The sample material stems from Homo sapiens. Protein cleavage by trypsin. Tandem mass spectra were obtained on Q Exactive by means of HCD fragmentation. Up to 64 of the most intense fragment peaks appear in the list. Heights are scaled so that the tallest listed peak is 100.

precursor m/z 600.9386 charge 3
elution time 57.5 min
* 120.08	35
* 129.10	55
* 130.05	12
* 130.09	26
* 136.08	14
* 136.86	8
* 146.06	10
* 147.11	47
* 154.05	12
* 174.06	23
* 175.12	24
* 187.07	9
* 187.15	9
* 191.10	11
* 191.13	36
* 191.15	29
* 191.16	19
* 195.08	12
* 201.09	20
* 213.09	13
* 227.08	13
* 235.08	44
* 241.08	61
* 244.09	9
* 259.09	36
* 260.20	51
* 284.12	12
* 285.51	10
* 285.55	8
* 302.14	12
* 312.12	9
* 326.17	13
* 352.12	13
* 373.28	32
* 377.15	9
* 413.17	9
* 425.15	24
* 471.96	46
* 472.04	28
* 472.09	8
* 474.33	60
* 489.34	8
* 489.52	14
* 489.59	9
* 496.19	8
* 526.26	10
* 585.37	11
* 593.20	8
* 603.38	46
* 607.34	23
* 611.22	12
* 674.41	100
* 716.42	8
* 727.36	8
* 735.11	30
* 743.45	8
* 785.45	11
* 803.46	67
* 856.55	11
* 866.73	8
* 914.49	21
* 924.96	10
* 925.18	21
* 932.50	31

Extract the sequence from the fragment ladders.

Neutral precursor mass: 1799.794 Da, from m/z 600.9386 at charge 3+.

The y ions, taken from the C-terminus, build up from water plus a proton (19.018):
y1 147.11: +128.09 = K
y2 260.20: +113.09 = L/I
y3 373.28: +113.08 = L/I
y4 474.33: +101.05 = T
y5 603.38: +129.05 = E
y6 674.41: +71.03 = A
y7 803.46: +129.05 = E
y8 932.50: +129.04 = E
Gap from the last y ion to MH+: 868.30 = residues not identified by this step

Series: b; read from: N-terminus; start: a proton (1.007):
b2 235.08: +234.07 = a gap that may be M(+15.99) + S (this step gives no order)
b3 425.15: +190.07 = W(+3.99)
b4 496.19: +71.04 = A
b5 611.22: +115.03 = D

Given the precursor mass, the b ion at 611.22 and the y ion at 932.50 break bonds that are 258.09 apart: maybe E + E

So far the sequence reads <gap 234.07>W[+3.9949]AD<gap 258.09>EEAETLLK, with masses in place of the unread parts. Mass does not tell L from I, so L stands for either.

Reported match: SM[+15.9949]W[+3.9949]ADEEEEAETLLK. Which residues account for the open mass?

Gap 234.07 -> SM[+15.9949] (234.067)
Gap 258.09 -> EE (258.085)
Its calculated mass is 1799.777 Da, and the precursor gives 1799.794.

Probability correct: 90%
Explained peaks: 129.10 [y_1-H2O], 130.09 [y_1-NH3], 147.11 [y_1], 187.07 [internal-AD], 187.15 [y_3 2+], 201.09 [internal-EA], 235.08 [b_2], 241.08 [internal-EE-H2O], 259.09 [internal-EE], 260.20 [y_2], 284.12 [internal-AET-H2O], 302.14 [internal-AET], 373.28 [y_3], 377.15 [internal-W[+3.9949]AD], 425.15 [b_3], 474.33 [y_4], 496.19 [b_4], 585.37 [y_5-H2O], 593.20 [b_5-H2O], 603.38 [y_5], 611.22 [b_5], 674.41 [y_6], 785.45 [y_7-H2O], 803.46 [y_7], 914.49 [y_8-H2O], 932.50 [y_8]